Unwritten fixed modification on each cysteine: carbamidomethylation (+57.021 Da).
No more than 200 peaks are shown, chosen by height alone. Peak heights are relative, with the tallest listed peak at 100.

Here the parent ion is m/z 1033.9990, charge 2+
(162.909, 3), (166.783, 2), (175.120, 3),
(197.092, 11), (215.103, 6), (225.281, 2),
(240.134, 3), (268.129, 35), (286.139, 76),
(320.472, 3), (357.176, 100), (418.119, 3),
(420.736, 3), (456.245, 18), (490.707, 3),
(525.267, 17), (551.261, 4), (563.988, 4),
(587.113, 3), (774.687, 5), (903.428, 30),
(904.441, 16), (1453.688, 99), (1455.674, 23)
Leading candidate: [Acetyl]-ATAAVSAPAGGGPNPGSGAEMVR
Match confidence: fairly confident
Modified residues: acetylation on the N-terminus
Observed mass: 2065.983 Da
Ion assignments: {"357.176": "b(4)", "1453.688": "y(16)", "286.139": "b(3)", "268.129": "b(3)-H2O", "903.428": "y(9)", "456.245": "b(5)", "525.267": "b(6)-H2O", "197.092": "b(2)-H2O", "215.103": "b(2)", "240.134": "APA internal", "175.120": "y(1)"}

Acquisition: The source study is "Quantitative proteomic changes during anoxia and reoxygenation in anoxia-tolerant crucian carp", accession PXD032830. Sample conditions: organism: Carassius carassius. Proteolysis was carried out with trypsin. Measurements were performed with Q Exactive as the instrument.